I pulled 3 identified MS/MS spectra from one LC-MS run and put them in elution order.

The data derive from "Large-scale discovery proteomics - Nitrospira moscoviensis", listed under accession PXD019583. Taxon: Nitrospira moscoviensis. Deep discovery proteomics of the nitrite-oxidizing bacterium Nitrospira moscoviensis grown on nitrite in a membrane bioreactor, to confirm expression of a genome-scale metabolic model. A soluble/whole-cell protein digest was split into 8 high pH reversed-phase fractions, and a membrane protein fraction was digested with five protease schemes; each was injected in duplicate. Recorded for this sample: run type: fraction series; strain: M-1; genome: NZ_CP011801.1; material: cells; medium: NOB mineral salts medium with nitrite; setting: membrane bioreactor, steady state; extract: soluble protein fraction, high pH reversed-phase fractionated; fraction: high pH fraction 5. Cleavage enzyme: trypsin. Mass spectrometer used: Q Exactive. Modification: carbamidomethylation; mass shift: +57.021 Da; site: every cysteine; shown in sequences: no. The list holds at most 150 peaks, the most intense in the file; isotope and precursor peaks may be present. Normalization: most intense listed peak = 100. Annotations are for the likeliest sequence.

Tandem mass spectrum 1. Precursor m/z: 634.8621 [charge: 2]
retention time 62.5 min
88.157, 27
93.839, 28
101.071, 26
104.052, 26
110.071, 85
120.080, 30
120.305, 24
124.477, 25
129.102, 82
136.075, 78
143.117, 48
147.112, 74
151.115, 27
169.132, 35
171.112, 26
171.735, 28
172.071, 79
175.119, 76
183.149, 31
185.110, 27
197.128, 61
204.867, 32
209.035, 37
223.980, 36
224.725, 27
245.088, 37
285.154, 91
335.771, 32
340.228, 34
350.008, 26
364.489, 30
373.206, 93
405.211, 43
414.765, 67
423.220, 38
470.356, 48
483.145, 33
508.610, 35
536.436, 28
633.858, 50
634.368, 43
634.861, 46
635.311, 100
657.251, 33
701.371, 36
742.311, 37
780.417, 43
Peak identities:
147.112  y1
373.206  y3
172.071  b2
285.154  b3
129.102  y1-H2O
634.861  p^2
Peptide matches:
  NGLAVLGISAPEK (fairly confident, 90%)
Matched intensity: 22%
Source protein: Arginine--tRNA ligase (argS, A0A0K2GGE3)

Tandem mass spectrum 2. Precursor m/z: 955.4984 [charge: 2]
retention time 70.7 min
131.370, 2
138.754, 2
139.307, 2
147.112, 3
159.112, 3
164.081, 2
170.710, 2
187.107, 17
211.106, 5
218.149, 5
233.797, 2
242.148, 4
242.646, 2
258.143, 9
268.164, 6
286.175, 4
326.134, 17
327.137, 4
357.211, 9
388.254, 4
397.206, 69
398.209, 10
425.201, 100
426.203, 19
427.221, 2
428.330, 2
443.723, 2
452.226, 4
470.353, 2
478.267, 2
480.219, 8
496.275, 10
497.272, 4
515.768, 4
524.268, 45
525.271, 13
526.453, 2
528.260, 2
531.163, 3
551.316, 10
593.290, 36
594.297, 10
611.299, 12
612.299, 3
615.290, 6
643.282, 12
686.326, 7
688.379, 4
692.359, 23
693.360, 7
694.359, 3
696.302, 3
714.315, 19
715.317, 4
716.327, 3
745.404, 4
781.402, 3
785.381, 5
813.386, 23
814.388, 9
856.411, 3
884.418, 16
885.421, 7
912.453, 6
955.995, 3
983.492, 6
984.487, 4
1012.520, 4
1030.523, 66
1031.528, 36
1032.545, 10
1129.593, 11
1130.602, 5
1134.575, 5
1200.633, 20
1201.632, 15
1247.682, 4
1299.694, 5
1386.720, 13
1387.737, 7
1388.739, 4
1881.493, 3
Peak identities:
147.112  y1
218.149  y2
388.254  y4
551.316  y5
688.379  y6
745.404  y7
1030.523  y10
515.768  y10^2
1129.593  y11
1200.633  y12
1299.694  y13
1386.720  y14
211.106  b2
326.134  b3
425.201  b4
524.268  b5
611.299  b6
781.402  b8
1012.520  y10-H2O
593.290  b6-H2O
692.359  b7-H2O
397.206  a4
496.275  a5
159.112  internal VS-CO
187.107  internal VS
242.148  internal AVA
258.143  internal SVA
268.164  internal AVP
286.175  internal VVS
357.211  internal VSVA
480.219  internal PTSGH
643.282  internal PTSGHY
327.137  b3+i
398.209  a4+i
426.203  b4+i
525.271  b5+i
594.297  b6-H2O+i
612.299  b6+i
693.360  b7-H2O+i
694.359  b7-H2O+2i
1031.528  y10+i
1130.602  y11+i
1201.632  y12+i
Peptide matches:
  [Gln->pyro-Glu]-QVDVVSVAVPTSGHYAVAK (confident, 99%)
Matched intensity: 77%
Source protein: Putative Oxidoreductase, Gfo/Idh/MocA family (NITMOv2_3534, A0A0K2GG66)

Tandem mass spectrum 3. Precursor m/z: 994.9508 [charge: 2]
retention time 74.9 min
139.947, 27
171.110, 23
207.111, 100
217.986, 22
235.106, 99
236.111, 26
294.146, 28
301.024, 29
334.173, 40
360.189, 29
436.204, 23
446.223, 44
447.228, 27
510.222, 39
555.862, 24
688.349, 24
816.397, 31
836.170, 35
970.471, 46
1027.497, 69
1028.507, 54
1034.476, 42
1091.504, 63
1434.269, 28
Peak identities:
294.146  y2
510.222  y4
1034.476  y9
1091.504  y10
235.106  b2
446.223  y4-CH4SO
688.349  y6-CH4SO
1027.497  y10-CH4SO
207.111  a2
171.110  internal LG
334.173  internal YLG
236.111  b2+i
447.228  y4-CH4SO+i
1028.507  y10-CH4SO+i
Peptide matches:
  AYLGYSGWGPGQLESEM[Oxidation]K (fairly confident, 90%)
Matched intensity: 70%
Source protein: UPF0301 protein NITMOv2_3594 (NITMOv2_3594, A0A0K2GGC1)